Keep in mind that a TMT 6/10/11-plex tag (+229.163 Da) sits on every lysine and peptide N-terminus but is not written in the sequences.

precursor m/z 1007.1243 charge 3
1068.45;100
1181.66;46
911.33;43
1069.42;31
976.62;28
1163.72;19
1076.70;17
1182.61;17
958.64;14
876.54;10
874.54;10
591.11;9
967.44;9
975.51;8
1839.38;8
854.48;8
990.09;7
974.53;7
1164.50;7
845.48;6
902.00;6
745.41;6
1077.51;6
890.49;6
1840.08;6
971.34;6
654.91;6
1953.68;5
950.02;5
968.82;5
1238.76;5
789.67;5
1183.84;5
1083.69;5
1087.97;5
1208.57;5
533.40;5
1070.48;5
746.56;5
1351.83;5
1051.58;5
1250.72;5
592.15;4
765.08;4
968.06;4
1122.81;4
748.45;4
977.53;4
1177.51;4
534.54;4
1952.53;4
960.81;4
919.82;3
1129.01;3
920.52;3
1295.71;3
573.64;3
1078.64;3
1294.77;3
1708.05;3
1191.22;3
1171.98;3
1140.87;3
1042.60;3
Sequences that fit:
1. ISGGDSQTTSSTDDGSILPSTQDTS[Phospho]PR - 85%
2. ISGGDSQTTSSTDDGSILPSTQDT[Phospho]SPR - 10%
The fragments leave the site open.
Modifications: phosphorylation on S25; Theoretical neutral mass: 3018.3506 Da; Share of listed intensity explained: 67%; Backbone bonds with an ion: 12 of 26; Source protein: RAB6-interacting golgin (Gorab, Q8IQQ4); Residues: 152-178; Protein's organism: Drosophila melanogaster; Measured neutral mass: 3018.351 Da
Annotation (top candidate): 854.48 is b16-H2O²⁺, 874.54 is b7, 876.54 is y16-H2O²⁺, 911.33 is b17-H2O²⁺, 958.64 is b8-NH3, 967.44 is b18-H2O²⁺, 971.34 is y8, 975.51 is b8, 976.62 is b18²⁺, 1051.58 is y9-NH3, 1068.45 is y9, 1069.42 is y9+i, 1076.70 is b9, 1077.51 is b9+i, 1083.69 is y10-H3PO4, 1163.72 is b10, 1181.66 is y10, 1182.61 is y10+i, 1238.76 is y23²⁺, 1250.72 is b11, 1294.77 is y11, 1295.71 is y25²⁺, 1351.83 is b12

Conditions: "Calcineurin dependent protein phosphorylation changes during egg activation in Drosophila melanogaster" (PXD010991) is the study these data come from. Sample origin: Drosophila melanogaster. Sample conditions: material: mature oocytes and activated unfertilized eggs (mixed in TMT set); extract: global proteome (high-pH reversed-phase fractions combined); mixed conditions: control and calcineurin-perturbed germline, oocyte and activated egg. Proteins were proteolysed with trypsin. Note that the instrument was Orbitrap Fusion. The fragment scans are low resolution (about ±0.5 m/z).